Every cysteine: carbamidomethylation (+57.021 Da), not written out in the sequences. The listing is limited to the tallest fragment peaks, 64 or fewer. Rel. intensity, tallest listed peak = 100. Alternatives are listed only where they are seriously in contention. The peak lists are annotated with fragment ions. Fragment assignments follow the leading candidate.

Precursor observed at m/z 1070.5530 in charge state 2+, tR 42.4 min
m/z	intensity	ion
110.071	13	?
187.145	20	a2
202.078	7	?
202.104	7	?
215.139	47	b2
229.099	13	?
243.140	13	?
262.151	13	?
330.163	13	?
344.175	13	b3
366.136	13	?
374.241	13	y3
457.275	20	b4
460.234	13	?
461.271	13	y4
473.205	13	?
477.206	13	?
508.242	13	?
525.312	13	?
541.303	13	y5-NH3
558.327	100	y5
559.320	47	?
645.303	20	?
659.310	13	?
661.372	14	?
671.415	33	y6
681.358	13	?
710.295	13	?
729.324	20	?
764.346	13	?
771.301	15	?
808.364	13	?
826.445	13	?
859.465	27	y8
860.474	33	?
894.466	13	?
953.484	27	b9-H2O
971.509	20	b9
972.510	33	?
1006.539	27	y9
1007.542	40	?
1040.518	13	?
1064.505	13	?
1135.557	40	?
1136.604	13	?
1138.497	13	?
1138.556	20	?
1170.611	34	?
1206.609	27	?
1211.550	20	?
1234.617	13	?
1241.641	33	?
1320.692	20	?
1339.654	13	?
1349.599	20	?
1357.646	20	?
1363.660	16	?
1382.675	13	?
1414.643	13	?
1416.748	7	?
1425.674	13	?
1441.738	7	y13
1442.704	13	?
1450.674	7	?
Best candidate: TLELLESNAYFGMLPSQVK - confident, 99%
Modified residues: none
Molecular formula: C97H154N22O30S
Precursor error: -0.3 ppm
Share of listed intensity explained: 30%
Bonds covered: 11 of 18
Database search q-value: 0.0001
Order not fixed by the main ion series: T1-L2, L5-E6, S7-A9, G12-M13, Q17-K19

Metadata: Organism of origin: Actinidia chinensis. Sample details: material: extracellular vesicles from pollen; treatment: germinated pollen; medium: germination medium (10% sucrose, boric acid, calcium nitrate). The digestion used trypsin. Acquired on TripleTOF 6600.